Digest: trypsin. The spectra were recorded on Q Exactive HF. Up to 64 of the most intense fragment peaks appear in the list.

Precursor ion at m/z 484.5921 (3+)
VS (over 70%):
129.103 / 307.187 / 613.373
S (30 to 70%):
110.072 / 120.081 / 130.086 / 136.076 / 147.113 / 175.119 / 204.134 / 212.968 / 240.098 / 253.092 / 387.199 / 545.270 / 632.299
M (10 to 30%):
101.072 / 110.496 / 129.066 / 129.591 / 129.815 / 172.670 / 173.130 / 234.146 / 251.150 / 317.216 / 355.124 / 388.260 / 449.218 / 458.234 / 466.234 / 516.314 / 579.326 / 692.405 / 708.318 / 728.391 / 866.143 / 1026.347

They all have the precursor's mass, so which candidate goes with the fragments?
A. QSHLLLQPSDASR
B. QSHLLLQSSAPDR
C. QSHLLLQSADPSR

B; QSHLLLQSSAPDR. Matching b and y ions: 5 for A, 8 for B and 6 for C.

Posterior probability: 0.99
Labelled peaks: 101.07 = a1+, 110.07 = imm(H), 175.12 = y1+, 387.20 = y3+, 449.22 = b4-NH3+, 458.23 = y4+, 466.23 = b4+, 545.27 = y5+, 579.33 = b5+, 632.30 = y6+, 692.41 = b6+